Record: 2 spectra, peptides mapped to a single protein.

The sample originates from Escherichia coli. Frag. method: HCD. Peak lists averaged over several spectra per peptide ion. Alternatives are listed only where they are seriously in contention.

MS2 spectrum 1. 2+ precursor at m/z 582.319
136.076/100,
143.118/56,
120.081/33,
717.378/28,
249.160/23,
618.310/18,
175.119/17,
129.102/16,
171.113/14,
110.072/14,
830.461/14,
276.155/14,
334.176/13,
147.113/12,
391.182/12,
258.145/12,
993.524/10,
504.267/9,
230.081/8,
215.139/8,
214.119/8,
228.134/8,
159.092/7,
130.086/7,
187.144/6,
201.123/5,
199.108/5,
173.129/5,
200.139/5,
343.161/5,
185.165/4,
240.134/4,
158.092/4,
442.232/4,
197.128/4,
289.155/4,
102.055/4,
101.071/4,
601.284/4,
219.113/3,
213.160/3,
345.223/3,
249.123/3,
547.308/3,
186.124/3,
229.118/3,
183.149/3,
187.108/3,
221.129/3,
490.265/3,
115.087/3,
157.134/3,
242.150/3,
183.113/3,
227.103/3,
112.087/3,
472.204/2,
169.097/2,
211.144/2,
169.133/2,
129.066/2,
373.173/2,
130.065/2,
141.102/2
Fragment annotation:
mz,ion
147.11,y1
276.16,y2
391.18,y3
504.27,y4
618.31,y5
717.38,y6
830.46,y7
993.52,y8
171.11,b2
334.18,b3
129.10,y1-H2O
130.09,y1-NH3
258.15,y2-H2O
373.17,y3-H2O
601.28,y5-NH3
143.12,a2
185.17,int LV-CO
186.12,int VN-CO
200.14,int NL-CO
201.12,int LD-CO
213.16,int LV
214.12,int VN
228.13,int NL
229.12,int LD
343.16,int NLD
442.23,int VNLD
472.20,int NLDE
490.27,int YLVN
102.06,immonium E
136.08,immonium Y
Matches:
1. GIYLVNLDEK [confident]

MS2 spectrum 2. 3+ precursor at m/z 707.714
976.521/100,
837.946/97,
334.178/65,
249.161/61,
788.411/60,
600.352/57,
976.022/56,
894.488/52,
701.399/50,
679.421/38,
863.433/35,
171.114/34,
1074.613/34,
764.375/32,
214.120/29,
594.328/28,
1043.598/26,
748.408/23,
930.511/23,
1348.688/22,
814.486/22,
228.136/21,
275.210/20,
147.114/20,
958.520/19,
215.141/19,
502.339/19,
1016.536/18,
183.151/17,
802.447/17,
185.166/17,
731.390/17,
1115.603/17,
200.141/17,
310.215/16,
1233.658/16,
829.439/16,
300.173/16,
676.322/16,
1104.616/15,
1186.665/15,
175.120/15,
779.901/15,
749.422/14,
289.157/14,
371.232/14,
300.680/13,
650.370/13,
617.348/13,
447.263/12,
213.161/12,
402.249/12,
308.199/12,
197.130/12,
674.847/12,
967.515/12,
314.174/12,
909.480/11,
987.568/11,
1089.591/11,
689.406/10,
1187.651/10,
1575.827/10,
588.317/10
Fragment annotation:
mz,ion
147.11,y1
275.21,y2
502.34,y4
748.41,y6
863.43,y7
976.52,y8
1104.62,y9
1233.66,y10
1348.69,y11
674.85,y11++
731.39,y12++
1575.83,y13
788.41,y13++
837.95,y14++
894.49,y15++
976.02,y16++
171.11,b2
334.18,b3
447.26,b4
779.90,y13-NH3++
829.44,y14-NH3++
967.52,y16-NH3++
185.17,int LV-CO
200.14,int NL-CO
213.16,int LV
214.12,int VN
228.14,int NL
371.23,int EKI
749.42,y6 isotope
Matches:
1. GIYLVNLDEKIDMDNLKK [confident]

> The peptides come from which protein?
D-allose-binding periplasmic protein (alsB, P39265).

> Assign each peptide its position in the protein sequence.
GIYLVNLDEK (107-116), GIYLVNLDEKIDMDNLKK (107-124).

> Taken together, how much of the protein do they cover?
18 of 311 residues; coverage 6%.